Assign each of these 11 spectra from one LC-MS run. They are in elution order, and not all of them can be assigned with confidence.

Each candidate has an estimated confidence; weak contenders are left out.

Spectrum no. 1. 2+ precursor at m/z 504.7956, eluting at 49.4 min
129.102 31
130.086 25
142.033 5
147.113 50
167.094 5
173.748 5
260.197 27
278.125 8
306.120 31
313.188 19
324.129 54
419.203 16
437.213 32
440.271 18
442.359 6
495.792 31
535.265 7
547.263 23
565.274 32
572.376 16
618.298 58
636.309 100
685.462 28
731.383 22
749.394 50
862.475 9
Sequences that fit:
#1 EH(cam)IQALLK: toss-up, 45%
#2 (cam)-EHIQALLK: long shot, 30%
The peaks do not settle the modification site.
Matched peaks, assuming the first:
m/z 129.102: y_1-H2O
m/z 130.086: y_1-NH3
m/z 147.113: y_1
m/z 260.197: y_2
m/z 306.120: b_2-H2O
m/z 313.188: int. IQA
m/z 324.129: b_2
m/z 419.203: b_3-H2O
m/z 437.213: b_3
m/z 440.271: y_7(2+)
m/z 495.792: prec-H2O(2+)
m/z 547.263: b_4-H2O
m/z 565.274: b_4
m/z 572.376: y_5
m/z 618.298: b_5-H2O
m/z 636.309: b_5
m/z 685.462: y_6
m/z 731.383: b_6-H2O
m/z 749.394: b_6
m/z 862.475: b_7

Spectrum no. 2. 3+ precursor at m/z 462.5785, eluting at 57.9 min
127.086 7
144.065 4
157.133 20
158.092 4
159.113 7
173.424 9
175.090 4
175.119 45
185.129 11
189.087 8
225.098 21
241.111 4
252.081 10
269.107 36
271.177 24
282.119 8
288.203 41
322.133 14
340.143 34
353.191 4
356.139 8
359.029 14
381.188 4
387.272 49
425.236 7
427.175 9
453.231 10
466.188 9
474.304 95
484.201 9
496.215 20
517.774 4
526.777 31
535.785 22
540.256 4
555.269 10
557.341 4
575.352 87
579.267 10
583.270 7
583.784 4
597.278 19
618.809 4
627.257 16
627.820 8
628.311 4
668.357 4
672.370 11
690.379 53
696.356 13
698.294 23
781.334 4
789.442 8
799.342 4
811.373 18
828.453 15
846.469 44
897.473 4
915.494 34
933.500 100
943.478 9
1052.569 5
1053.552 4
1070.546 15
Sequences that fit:
#1 IAMHSGVDTSVLR: near certain, 99%
Modifications: none; Theoretical neutral mass: 1384.7133 Da; Error: +0.3 ppm; Stretches of unproven order: I1-A2
Matched peaks:
m/z 157.133: a_2
m/z 158.092: y_1-NH3
m/z 175.119: y_1
m/z 185.129: b_2
m/z 189.087: int. TS
m/z 225.098: int. HS
m/z 241.111: int. MH-CO
m/z 269.107: int. MH
m/z 271.177: y_2-NH3
m/z 282.119: int. HSG
m/z 288.203: y_2
m/z 340.143: int. AMH
m/z 356.139: int. MHS
m/z 381.188: int. HSGV
m/z 387.272: y_3
m/z 425.236: a_4
m/z 427.175: int. AMHS
m/z 453.231: b_4
m/z 474.304: y_4
m/z 526.777: y_10-H2O(2+)
m/z 535.785: y_10(2+)
m/z 540.256: b_5
m/z 557.341: y_5-H2O
m/z 575.352: y_5
m/z 579.267: b_6-H2O
m/z 597.278: b_6
m/z 627.820: y_12-H2O(2+)
m/z 628.311: y_12-NH3(2+)
m/z 668.357: a_7
m/z 672.370: y_6-H2O
m/z 690.379: y_6
m/z 696.356: b_7
m/z 789.442: y_7
m/z 811.373: b_8
m/z 828.453: y_8-H2O
m/z 846.469: y_8
m/z 915.494: y_9-H2O
m/z 933.500: y_9
m/z 1070.546: y_10

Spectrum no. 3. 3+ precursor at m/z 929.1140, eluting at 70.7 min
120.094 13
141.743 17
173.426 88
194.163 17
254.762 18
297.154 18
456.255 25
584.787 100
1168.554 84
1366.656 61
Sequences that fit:
#1 YEEDVKIHNHTHIWGSYWKEGR as its M+1 isotope: toss-up, 40%
Matched peaks:
m/z 584.787: y_9(2+)
m/z 1168.554: y_9
m/z 1366.656: b_11

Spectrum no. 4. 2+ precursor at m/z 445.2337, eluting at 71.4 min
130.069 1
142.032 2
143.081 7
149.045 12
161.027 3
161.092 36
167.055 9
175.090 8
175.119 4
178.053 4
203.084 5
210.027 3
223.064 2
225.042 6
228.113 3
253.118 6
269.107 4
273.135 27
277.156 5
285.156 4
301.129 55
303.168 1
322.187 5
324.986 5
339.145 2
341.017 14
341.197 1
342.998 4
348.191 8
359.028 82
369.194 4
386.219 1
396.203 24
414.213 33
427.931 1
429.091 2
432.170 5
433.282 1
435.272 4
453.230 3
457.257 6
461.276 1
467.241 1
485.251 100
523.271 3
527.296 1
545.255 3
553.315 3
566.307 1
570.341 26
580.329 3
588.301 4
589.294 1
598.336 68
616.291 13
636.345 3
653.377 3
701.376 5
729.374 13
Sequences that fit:
#1 HYIAIMAA: very likely, 95%
Modifications: none; Theoretical neutral mass: 888.4528 Da; Error: +0.1 ppm; Stretches of unproven order: H1-Y2
Matched peaks:
m/z 143.081: y_2-H2O
m/z 161.092: y_2
m/z 175.090: int. MA-CO
m/z 203.084: int. MA
m/z 273.135: a_2
m/z 277.156: int. YI
m/z 301.129: b_2
m/z 348.191: int. YIA
m/z 386.219: a_3
m/z 396.203: b_3-H2O
m/z 414.213: b_3
m/z 457.257: a_4
m/z 461.276: int. YIAI
m/z 467.241: b_4-H2O
m/z 485.251: b_4
m/z 570.341: a_5
m/z 580.329: b_5-H2O
m/z 598.336: b_5
m/z 701.376: a_6
m/z 729.374: b_6

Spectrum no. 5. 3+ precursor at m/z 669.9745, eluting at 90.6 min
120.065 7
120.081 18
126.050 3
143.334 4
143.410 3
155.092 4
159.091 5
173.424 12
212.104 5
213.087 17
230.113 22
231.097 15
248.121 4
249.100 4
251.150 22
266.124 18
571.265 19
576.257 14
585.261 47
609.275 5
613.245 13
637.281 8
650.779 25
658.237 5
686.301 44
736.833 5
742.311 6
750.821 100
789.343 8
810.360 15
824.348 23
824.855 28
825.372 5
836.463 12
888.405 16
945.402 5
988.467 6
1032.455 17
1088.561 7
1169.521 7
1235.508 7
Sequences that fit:
#1 HQC(cam)SYLVGSHMAEFLQT: near certain, 99%
Modifications: carbamidomethylation on C3; Theoretical neutral mass: 2006.8979 Da; Error: +1.9 ppm; Stretches of unproven order: H1-Q2, C3-L6, G8-S9
Matched peaks:
m/z 120.065: y_1
m/z 120.081: Imm-F
m/z 230.113: y_2-H2O
m/z 231.097: y_2-NH3
m/z 248.121: y_2
m/z 249.100: b_2-NH3
m/z 266.124: b_2
m/z 576.257: b_10-H2O(2+)
m/z 585.261: b_10(2+)
m/z 650.779: b_11(2+)
m/z 658.237: b_5-H2O
m/z 686.301: b_12(2+)
m/z 742.311: b_13-NH3(2+)
m/z 750.821: b_13(2+)
m/z 789.343: b_6
m/z 824.348: b_14(2+)
m/z 824.855: b_14(2+) isotope
m/z 888.405: b_7
m/z 1032.455: b_9
m/z 1169.521: b_10

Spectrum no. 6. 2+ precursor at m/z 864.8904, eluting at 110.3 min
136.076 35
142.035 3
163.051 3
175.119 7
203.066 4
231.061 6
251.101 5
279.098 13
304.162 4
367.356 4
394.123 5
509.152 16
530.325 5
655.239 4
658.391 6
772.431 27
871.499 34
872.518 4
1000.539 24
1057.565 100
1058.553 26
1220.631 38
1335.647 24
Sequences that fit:
#1 DDYDYGEVNQLLER: near certain, 99%
Modifications: none; Theoretical neutral mass: 1727.7639 Da; Error: +1.4 ppm; Stretches of unproven order: none
Matched peaks:
m/z 136.076: Imm-Y
m/z 175.119: y_1
m/z 203.066: a_2
m/z 231.061: b_2
m/z 251.101: int. DY-CO
m/z 279.098: int. DY
m/z 304.162: y_2
m/z 394.123: b_3
m/z 509.152: b_4
m/z 530.325: y_4
m/z 658.391: y_5
m/z 772.431: y_6
m/z 871.499: y_7
m/z 1000.539: y_8
m/z 1057.565: y_9
m/z 1220.631: y_10
m/z 1335.647: y_11

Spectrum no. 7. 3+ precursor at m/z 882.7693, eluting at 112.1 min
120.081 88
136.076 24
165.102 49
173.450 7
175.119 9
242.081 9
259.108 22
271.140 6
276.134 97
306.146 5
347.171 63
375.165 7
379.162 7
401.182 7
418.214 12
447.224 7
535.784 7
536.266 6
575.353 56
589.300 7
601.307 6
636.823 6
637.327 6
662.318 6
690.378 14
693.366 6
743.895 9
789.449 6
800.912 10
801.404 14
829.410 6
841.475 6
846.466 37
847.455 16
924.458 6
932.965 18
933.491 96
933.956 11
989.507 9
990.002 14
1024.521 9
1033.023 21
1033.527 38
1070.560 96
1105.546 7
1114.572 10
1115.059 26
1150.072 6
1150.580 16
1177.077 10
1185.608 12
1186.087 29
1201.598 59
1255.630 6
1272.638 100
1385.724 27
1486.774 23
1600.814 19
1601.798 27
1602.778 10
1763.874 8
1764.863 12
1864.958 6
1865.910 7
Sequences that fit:
#1 FQAAYSLTYN(deam)TIAMHSGVDTSVLR: very likely, 85%
Modifications: deamidation on N10; Theoretical neutral mass: 2645.2796 Da; Error: +2.5 ppm; Stretches of unproven order: F1-Q2, H15-S16, T20-L23
Matched peaks:
m/z 120.081: Imm-F
m/z 136.076: Imm-Y
m/z 175.119: y_1
m/z 259.108: b_2-NH3
m/z 271.140: int. QAA
m/z 276.134: b_2
m/z 306.146: int. AAY
m/z 347.171: b_3
m/z 401.182: b_4-NH3
m/z 418.214: b_4
m/z 535.784: y_10(2+)
m/z 575.353: y_5
m/z 601.307: y_11(2+)
m/z 636.823: y_12(2+)
m/z 637.327: y_12(2+) isotope
m/z 690.378: y_6
m/z 693.366: y_13(2+)
m/z 743.895: y_14(2+)
m/z 789.449: y_7
m/z 801.404: y_15(2+)
m/z 846.466: y_8
m/z 924.458: y_17-H2O(2+)
m/z 990.002: y_18(2+)
m/z 1024.521: y_19-H2O(2+)
m/z 1033.527: y_19(2+)
m/z 1070.560: y_10
m/z 1115.059: y_20(2+)
m/z 1150.580: y_21(2+)
m/z 1177.077: y_22-H2O(2+)
m/z 1186.087: y_22(2+)
m/z 1201.598: y_11
m/z 1272.638: y_12
m/z 1385.724: y_13
m/z 1486.774: y_14
m/z 1601.798: y_15
m/z 1764.863: y_16
m/z 1865.910: y_17

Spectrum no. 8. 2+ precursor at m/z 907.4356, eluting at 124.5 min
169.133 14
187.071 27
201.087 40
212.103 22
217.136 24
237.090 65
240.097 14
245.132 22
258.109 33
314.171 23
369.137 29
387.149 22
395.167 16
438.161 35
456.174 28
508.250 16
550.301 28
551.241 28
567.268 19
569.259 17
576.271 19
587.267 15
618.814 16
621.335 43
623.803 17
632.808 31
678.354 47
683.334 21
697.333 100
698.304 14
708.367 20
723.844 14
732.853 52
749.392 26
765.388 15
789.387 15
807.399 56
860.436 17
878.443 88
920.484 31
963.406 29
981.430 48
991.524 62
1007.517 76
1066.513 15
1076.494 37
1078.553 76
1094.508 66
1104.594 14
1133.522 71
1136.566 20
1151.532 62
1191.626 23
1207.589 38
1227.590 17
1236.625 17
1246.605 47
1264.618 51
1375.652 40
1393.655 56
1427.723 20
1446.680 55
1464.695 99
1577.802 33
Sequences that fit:
#1 EGAESLEQHLGLEALMS: near certain, 99%
Modifications: none; Theoretical neutral mass: 1812.8564 Da; Error: +0.1 ppm; Stretches of unproven order: E1-G2, S5-L6, E7-H9, M16-S17
Matched peaks:
m/z 187.071: b_2
m/z 201.087: int. AE
m/z 217.136: int. LM-CO
m/z 237.090: y_2
m/z 240.097: b_3-H2O
m/z 245.132: int. LM
m/z 258.109: b_3
m/z 314.171: int. LEA
m/z 369.137: b_4-H2O
m/z 387.149: b_4
m/z 395.167: int. EQH
m/z 456.174: b_5-H2O
m/z 508.250: int. LEQH
m/z 567.268: b_11-H2O(2+)
m/z 569.259: b_6-H2O
m/z 576.271: b_11(2+)
m/z 587.267: b_6
m/z 623.803: b_12-H2O(2+)
m/z 632.808: b_12(2+)
m/z 697.333: b_13(2+)
m/z 698.304: b_7-H2O
m/z 723.844: b_14-H2O(2+)
m/z 732.853: b_14(2+)
m/z 789.387: b_15(2+)
m/z 963.406: b_9-H2O
m/z 981.430: b_9
m/z 1066.513: a_10
m/z 1076.494: b_10-H2O
m/z 1094.508: b_10
m/z 1133.522: b_11-H2O
m/z 1151.532: b_11
m/z 1227.590: y_11
m/z 1236.625: a_12
m/z 1246.605: b_12-H2O
m/z 1264.618: b_12
m/z 1375.652: b_13-H2O
m/z 1393.655: b_13
m/z 1427.723: y_13
m/z 1446.680: b_14-H2O
m/z 1464.695: b_14
m/z 1577.802: b_15

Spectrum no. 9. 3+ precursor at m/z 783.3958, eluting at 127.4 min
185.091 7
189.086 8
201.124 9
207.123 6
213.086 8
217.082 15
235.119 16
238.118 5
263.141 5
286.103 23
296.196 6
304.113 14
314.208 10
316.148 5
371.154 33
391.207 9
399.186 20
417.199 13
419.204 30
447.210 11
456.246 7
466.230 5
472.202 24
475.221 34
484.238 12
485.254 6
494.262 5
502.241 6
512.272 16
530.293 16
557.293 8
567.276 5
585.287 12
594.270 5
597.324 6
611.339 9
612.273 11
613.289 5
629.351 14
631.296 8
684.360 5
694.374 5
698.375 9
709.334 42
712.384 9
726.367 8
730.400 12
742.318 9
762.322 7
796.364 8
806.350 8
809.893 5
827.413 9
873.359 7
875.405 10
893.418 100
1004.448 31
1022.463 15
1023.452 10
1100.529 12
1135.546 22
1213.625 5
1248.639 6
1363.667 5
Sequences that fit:
#1 SESLLVTPSADILEPSPHPDML: near certain, 99%
Modifications: none; Theoretical neutral mass: 2347.1617 Da; Error: +1.6 ppm; Stretches of unproven order: S1-E2, L5-V6, P8-A10, P19-D20, M21-L22
Matched peaks:
m/z 185.091: int. PS
m/z 189.086: a_2
m/z 201.124: int. SL
m/z 207.123: int. PH-CO
m/z 213.086: int. PD
m/z 217.082: b_2
m/z 235.119: int. PH
m/z 263.141: y_2
m/z 286.103: b_3-H2O
m/z 296.196: int. SLL-H2O
m/z 304.113: b_3
m/z 314.208: int. SLL
m/z 371.154: int. PSAD
m/z 399.186: b_4-H2O
m/z 417.199: b_4
m/z 419.204: int. PSPH
m/z 447.210: y_8(2+)
m/z 475.221: y_4
m/z 484.238: int. PSADI
m/z 512.272: b_5-H2O
m/z 594.270: y_5-H2O
m/z 597.324: int. PSADIL
m/z 611.339: b_6-H2O
m/z 612.273: y_5
m/z 629.351: b_6
m/z 709.334: y_6
m/z 712.384: b_7-H2O
m/z 730.400: b_7
m/z 796.364: y_7
m/z 809.893: y_15(2+)
m/z 875.405: y_8-H2O
m/z 893.418: y_8
m/z 1004.448: y_9-H2O
m/z 1022.463: y_9
m/z 1100.529: b_11
m/z 1135.546: y_10
m/z 1213.625: b_12
m/z 1248.639: y_11
m/z 1363.667: y_12

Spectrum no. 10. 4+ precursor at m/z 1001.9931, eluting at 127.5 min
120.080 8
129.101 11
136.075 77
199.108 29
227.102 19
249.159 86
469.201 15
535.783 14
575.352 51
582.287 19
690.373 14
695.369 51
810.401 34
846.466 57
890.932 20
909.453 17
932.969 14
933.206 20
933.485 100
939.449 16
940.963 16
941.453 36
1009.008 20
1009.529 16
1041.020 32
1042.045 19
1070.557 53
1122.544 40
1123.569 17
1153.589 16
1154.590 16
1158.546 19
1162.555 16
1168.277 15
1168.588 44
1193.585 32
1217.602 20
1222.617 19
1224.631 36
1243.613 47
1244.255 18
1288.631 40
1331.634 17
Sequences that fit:
#1 LYPEGGQLLDEKFQ(deam)AAYSLTYNTIAM(ox)HSGVDTSVLR: toss-up, 50%
#2 LYPEGGQ(deam)LLDEKFQAAYSLTYNTIAM(ox)HSGVDTSVLR: long shot, 30%
The peaks do not settle the modification site.
Matched peaks, assuming the first:
m/z 120.080: Imm-F
m/z 136.075: Imm-Y
m/z 199.108: int. PE-CO
m/z 227.102: int. PE
m/z 249.159: a_2
m/z 469.201: int. PEGGQ
m/z 535.783: y_10(2+)
m/z 575.352: y_5
m/z 582.287: int. PEGGQL
m/z 690.373: y_6
m/z 810.401: b_14(2+)
m/z 846.466: y_8
m/z 940.963: y_17(2+)
m/z 1041.020: y_19(2+)
m/z 1070.557: y_10
m/z 1122.544: y_20(2+)
m/z 1153.589: y_11-CH4SO
m/z 1154.590: y_11-CH4SO isotope
m/z 1193.585: y_22(2+)
m/z 1217.602: y_11
m/z 1224.631: y_12-CH4SO
m/z 1243.613: y_34(3+)
m/z 1288.631: y_12
m/z 1331.634: y_24(2+)

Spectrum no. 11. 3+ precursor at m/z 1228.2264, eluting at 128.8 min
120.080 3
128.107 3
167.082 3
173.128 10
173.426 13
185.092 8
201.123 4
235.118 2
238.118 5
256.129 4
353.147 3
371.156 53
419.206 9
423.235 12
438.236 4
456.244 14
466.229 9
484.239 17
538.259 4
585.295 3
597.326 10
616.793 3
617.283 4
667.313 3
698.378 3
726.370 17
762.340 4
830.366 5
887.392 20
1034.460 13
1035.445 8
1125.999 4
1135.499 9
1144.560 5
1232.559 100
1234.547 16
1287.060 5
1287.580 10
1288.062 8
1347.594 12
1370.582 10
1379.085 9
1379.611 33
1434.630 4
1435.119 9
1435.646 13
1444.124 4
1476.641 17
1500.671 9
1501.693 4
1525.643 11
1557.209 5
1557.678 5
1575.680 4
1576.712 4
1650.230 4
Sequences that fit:
#1 VTPSADILEPSPHPDMLC(cam)FVEDPTFGYEDFTR: very likely, 85%
Modifications: carbamidomethylation on C18; Theoretical neutral mass: 3681.6644 Da; Error: -1.9 ppm; Stretches of unproven order: V1-T2, P3-A5, D6-E9, P10-S11, P12-F19, F30-R32
Matched peaks:
m/z 120.080: Imm-F
m/z 167.082: int. PS-H2O
m/z 173.128: a_2
m/z 185.092: int. PS
m/z 201.123: b_2
m/z 235.118: int. PH
m/z 238.118: int. PSA-H2O
m/z 256.129: int. PSA
m/z 371.156: int. PSAD
m/z 419.206: int. PSPH
m/z 423.235: y_3
m/z 438.236: b_5-H2O
m/z 456.244: b_5
m/z 484.239: int. PSADI
m/z 538.259: y_4
m/z 597.326: int. PSADIL
m/z 616.793: y_10(2+)
m/z 667.313: y_5
m/z 830.366: y_6
m/z 887.392: y_7
m/z 1034.460: y_8
m/z 1135.499: y_9
m/z 1232.559: y_10
m/z 1287.060: y_21(2+)
m/z 1347.594: y_11
m/z 1370.582: y_23-NH3(2+)
m/z 1379.085: y_23(2+)
m/z 1434.630: y_24-H2O(2+)
m/z 1435.119: y_24-NH3(2+)
m/z 1476.641: y_12
m/z 1557.678: y_13-H2O
m/z 1575.680: y_13

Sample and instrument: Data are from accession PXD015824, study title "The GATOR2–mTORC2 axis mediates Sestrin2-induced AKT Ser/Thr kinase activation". The sample comes from Homo sapiens. The study asks how Sestrin2 activates AKT in liver cells and whether it acts through GATOR2 and mTORC2. HepG2 cells were transduced with adenovirus expressing GFP (control) or Flag-Sestrin2, and Flag immunoprecipitates were analysed by LC-MS/MS to identify Sestrin2 interaction partners. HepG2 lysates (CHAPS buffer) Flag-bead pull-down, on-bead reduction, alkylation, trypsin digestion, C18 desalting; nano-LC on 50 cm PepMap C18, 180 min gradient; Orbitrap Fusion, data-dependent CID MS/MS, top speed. Experimental condition: strain: HepG2; material: cell lysate; extract: anti-Flag pull-down; time: 24 h after adenovirus. The peptides result from digestion with trypsin. Acquired on Orbitrap Fusion with HCD.